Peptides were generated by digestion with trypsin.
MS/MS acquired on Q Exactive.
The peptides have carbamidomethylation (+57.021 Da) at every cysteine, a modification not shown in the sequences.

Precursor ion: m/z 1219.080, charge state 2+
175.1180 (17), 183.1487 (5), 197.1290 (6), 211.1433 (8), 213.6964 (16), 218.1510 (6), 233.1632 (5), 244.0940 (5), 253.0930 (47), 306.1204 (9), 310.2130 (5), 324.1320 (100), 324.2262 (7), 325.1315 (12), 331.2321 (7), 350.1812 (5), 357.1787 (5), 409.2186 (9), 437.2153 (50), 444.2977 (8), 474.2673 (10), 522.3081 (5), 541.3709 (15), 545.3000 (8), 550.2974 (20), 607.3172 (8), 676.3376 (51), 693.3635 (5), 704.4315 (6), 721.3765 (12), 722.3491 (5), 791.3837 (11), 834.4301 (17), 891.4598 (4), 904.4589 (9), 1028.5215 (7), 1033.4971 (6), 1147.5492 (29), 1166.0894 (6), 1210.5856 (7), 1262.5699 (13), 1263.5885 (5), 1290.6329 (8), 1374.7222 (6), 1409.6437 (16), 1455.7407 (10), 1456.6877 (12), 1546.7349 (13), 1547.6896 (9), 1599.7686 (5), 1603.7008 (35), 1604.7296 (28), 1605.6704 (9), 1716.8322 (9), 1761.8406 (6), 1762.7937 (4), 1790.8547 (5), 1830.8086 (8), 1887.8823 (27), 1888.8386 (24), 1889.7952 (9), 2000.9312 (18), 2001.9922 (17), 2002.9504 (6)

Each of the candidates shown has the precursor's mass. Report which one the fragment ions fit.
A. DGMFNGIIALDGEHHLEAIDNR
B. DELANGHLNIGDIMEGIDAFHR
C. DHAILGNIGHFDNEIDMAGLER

Answer: C

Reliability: high, 99%
Ions assigned: 324.1320 -> b3 | 676.3376 -> y6 | 437.2153 -> b4 | 253.0930 -> b2 | 1603.7008 -> y14 | 1147.5492 -> y10 | 1887.8823 -> y17 | 550.2974 -> b5 | 2000.9312 -> y18 | 175.1180 -> y1 | 1409.6437 -> y12 | 1262.5699 -> y11 | 721.3765 -> b7 | 791.3837 -> y7 | 474.2673 -> y4 | 1716.8322 -> y15 | 306.1204 -> b3-H2O | 409.2186 -> a4 | 904.4589 -> y8 | 1290.6329 -> b12 | 607.3172 -> b6 | 1830.8086 -> y16 | 545.3000 -> y5 | 1028.5215 -> b10 | 1210.5856 -> prec-NH3 2+ | 1033.4971 -> y9 | 1761.8406 -> b16 | 693.3635 -> a7 | 357.1787 -> int(NEI) | 244.0940 -> int(NE) | 891.4598 -> b9